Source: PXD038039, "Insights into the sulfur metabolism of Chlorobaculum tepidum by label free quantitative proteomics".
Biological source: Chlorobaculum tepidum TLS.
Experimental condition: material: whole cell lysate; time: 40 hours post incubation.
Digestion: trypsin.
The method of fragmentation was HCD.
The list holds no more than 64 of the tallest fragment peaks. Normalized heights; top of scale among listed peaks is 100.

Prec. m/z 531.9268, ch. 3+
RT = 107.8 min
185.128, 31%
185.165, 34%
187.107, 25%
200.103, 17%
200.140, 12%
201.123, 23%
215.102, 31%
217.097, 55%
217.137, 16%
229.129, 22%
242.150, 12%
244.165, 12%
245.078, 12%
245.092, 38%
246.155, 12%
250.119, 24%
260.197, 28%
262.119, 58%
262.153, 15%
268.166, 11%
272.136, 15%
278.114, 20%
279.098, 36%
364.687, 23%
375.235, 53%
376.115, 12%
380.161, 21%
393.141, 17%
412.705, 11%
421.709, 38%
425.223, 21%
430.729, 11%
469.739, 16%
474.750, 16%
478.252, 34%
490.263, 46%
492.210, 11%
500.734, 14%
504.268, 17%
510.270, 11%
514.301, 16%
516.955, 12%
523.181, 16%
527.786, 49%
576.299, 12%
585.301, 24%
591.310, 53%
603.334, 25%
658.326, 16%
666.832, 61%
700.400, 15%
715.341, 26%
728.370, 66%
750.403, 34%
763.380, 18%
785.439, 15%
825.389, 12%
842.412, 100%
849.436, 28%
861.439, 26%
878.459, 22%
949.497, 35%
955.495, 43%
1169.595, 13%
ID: FNYDVLNHTDLSR
Reliability: almost certain
Mods: none; Chemical formula: C70H104N20O23; Theoretical neutral mass: 1592.7583 Da; Share of listed intensity explained: 60%; Bonds covered: 10 of 12; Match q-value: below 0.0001
Marked peaks:
842.412 y7
728.370 y6
666.832 y11++
262.119 b2
591.310 y5
375.235 y3
527.786 y9++
490.263 y4
955.495 y8
421.709 y7++
245.092 b2-NH3
279.098 internal-YD
478.252 y8++
215.102 internal-DV
715.341 y12-NH3++
187.107 internal-DV-CO
585.301 y10++
250.119 internal-NY-CO
364.687 y6++
201.123 internal-LS
278.114 internal-NY
393.141 internal-NYD
523.181 b4-NH3
469.739 y8-NH3++
262.153 y2
1169.595 y10
825.389 y7-NH3
576.299 y10-H2O++
412.705 y7-H2O++
492.210 internal-NYDV